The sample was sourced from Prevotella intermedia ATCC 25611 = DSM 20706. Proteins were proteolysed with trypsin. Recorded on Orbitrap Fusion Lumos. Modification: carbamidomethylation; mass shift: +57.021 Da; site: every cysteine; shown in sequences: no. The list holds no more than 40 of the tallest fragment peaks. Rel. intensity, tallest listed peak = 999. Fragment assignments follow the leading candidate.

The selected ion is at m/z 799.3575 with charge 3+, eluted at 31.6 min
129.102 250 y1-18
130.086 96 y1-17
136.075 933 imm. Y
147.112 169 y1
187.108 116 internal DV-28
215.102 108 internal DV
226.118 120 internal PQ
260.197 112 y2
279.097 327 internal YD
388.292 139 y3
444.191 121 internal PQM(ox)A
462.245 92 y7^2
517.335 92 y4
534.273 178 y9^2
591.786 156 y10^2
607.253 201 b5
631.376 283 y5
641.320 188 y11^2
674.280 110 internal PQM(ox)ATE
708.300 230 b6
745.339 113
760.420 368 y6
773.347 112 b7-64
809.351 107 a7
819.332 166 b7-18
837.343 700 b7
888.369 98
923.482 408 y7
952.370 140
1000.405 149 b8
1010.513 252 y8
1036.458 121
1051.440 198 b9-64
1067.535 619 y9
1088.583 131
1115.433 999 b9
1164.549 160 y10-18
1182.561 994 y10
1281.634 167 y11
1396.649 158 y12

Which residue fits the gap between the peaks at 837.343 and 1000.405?
Difference 163.062, in line with tyrosine (Y) (residue mass 163.063).

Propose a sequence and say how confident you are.
YPQM(ox)ATEYDVN(deam)GSYENEKIK
ID confidence: 90%
Runners-up: PYQM(ox)ATEYDVN(deam)GSYENEKIK 5%

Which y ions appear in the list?
y1, y2, y3, y4, y5, y6, y7, y8, y9, y10, y11 and y12.

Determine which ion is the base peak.
m/z 1115.433: b9, the first 9 residues (YPQMATEYD), charge 1+.